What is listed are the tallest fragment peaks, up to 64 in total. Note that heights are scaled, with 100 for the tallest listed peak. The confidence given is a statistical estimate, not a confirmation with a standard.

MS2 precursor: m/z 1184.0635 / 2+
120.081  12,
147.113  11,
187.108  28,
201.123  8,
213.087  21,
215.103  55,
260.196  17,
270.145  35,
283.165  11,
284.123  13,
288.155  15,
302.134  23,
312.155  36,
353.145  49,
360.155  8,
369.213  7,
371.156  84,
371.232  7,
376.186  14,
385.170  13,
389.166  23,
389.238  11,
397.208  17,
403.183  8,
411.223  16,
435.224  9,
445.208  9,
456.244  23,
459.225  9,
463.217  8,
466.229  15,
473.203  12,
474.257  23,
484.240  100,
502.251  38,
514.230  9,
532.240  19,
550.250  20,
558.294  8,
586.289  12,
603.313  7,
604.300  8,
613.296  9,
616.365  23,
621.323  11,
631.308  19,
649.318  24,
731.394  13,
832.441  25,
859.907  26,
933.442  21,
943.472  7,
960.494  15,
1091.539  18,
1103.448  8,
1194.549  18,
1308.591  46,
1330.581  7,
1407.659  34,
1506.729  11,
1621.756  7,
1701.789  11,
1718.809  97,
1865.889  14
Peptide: DVSSLFPDVVNCMQTDNLELK
Estimated probability: 99%
Competing matches: n/a
Molecular formula: C101H163N25O36S2 | Theoretical neutral mass: 2366.1134 Da | Matched intensity: 78% | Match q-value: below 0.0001 | Species: Mus musculus | Order not fixed by the main ion series: D1-V2, N17-L18
Peaks accounted for: {"y1": 147.113, "y2": 260.196, "y3": 389.238, "y5": 616.365, "y6": 731.394, "y7": 832.441, "y8": 960.494, "y9": 1091.539, "y10": 1194.549, "y11": 1308.591, "y12": 1407.659, "y13": 1506.729, "y14": 1621.756, "y15": 1718.809, "y15 2+": 859.907, "y16": 1865.889, "y16 2+": 933.442, "b2": 215.103, "b3": 302.134, "b4": 389.166, "b5": 502.251, "b6": 649.318, "y3-H2O": 371.232, "y8-NH3": 943.472, "y15-NH3": 1701.789, "b3-H2O": 284.123, "b4-H2O": 371.156, "b5-H2O": 484.240, "b6-H2O": 631.308, "a2": 187.108, "a5": 474.257, "a6": 621.323, "SL internal": 201.123, "PD internal": 213.087, "SSL-H2O internal": 270.145, "SSL internal": 288.155, "PDV internal": 312.155, "FPD internal": 360.155, "PDVV internal": 411.223, "SSLF internal": 435.224, "FPDV internal": 459.225, "imm. F": 120.081}

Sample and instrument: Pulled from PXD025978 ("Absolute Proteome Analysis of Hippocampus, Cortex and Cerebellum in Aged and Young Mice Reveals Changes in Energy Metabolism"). The sample was obtained from Mus musculus. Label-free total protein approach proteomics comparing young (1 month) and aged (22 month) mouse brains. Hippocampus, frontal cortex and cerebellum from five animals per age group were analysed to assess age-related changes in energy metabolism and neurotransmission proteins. Protein digestion was performed with trypsin. Which instrument and fragmentation? Q Exactive HF and HCD.